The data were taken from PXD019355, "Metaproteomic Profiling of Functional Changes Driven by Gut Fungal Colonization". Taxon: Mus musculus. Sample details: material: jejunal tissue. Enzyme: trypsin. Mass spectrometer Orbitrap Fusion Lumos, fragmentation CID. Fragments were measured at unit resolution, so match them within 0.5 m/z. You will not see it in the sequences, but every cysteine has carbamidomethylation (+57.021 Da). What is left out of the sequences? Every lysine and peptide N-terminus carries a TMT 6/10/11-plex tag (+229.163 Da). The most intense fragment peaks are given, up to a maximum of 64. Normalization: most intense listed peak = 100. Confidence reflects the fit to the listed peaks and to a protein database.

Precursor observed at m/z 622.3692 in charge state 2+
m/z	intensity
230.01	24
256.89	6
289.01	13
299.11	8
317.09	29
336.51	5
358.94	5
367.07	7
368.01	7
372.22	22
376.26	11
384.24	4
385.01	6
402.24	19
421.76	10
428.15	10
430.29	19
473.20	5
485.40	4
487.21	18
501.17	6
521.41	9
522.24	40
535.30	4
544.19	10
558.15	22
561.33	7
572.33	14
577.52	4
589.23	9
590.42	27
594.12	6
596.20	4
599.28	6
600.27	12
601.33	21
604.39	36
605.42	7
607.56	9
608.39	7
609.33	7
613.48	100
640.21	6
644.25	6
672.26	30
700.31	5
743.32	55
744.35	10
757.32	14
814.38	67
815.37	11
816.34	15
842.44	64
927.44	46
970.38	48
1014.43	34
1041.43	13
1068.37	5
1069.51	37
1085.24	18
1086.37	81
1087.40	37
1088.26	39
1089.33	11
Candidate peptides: {"SLGGQAVQVR": "almost certain"}
Elemental formula: C50[13C]4H95N16[15N]O16; Calculated monoisotopic mass: 1242.7247 Da; Precursor error: -0.7 ppm; Matched intensity: 50%; Backbone bonds with an ion: 9 of 9; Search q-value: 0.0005; Order taken from the database: none
Ion assignments: [(501.17, "y4+"), (572.33, "y5+"), (700.31, "y6+"), (757.32, "y7+"), (814.38, "y8+"), (927.44, "y9+"), (317.09, "b1+"), (430.29, "b2+"), (487.21, "b3+"), (544.19, "b4+"), (672.26, "b5+"), (743.32, "b6+"), (842.44, "b7+"), (970.38, "b8+"), (1069.51, "b9+"), (384.24, "y3-H2O+"), (289.01, "a1+"), (644.25, "a5+"), (402.24, "a2+ or y3+"), (613.48, "p-H2O++"), (744.35, "b6+ isotope"), (815.37, "y8+ isotope")]